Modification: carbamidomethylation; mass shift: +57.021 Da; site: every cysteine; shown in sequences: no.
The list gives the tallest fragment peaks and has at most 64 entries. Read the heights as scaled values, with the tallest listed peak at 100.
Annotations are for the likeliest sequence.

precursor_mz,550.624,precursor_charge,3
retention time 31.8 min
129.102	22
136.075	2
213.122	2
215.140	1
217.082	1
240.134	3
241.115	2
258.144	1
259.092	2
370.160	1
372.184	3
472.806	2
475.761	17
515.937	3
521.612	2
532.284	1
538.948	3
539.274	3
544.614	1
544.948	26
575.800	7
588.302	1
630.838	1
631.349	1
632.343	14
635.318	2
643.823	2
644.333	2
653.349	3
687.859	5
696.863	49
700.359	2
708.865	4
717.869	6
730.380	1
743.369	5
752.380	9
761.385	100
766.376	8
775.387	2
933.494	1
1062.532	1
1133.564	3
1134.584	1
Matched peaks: 631.349 = y(5) | 475.761 = y(7)++ +YR | 575.800 = y(9)++ +AE | 632.343 = y(10)++ +I | 696.863 = y(11)++ +E | 761.385 = y(12)++ +E | 258.144 = b(2) +KE | 217.082 = y(2)-NH3 | 933.494 = y(7)-NH3 | 1062.532 = y(8)-NH3 | 1133.564 = y(9)-NH3 | 687.859 = y(11)-H2O++ | 752.380 = y(12)-H2O++ | 240.134 = b(2)-H2O | 241.115 = b(2)-NH3 | 370.160 = b(3)-NH3 | 643.823 = b(10)-NH3++ | 544.948 = prec-NH3+++ | 259.092 = EE internal | 136.075 = immonium Y
Sequence: KEEIAEYRRQLQS
Confidence: confident
Not ruled out: none found
Modifications: none
Molecular formula: C70H116N22O24
Calculated monoisotopic mass: 1648.8533 Da
Matched intensity: 76%
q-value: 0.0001
Source protein: Neurofilament medium polypeptide (NEFM, P07197)
Location: 314-326
Species: Homo sapiens
Observed mass: 1648.850 Da

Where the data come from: Sample organism: Homo sapiens. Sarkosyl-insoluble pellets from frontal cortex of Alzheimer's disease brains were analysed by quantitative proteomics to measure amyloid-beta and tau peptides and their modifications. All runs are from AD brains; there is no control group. Sample details: material: frontal cortex; clinical group: Alzheimer's disease. The peptides come from proteins digested with Lys-N. Spectra were acquired by HCD fragmentation; the instrument was Orbitrap Eclipse.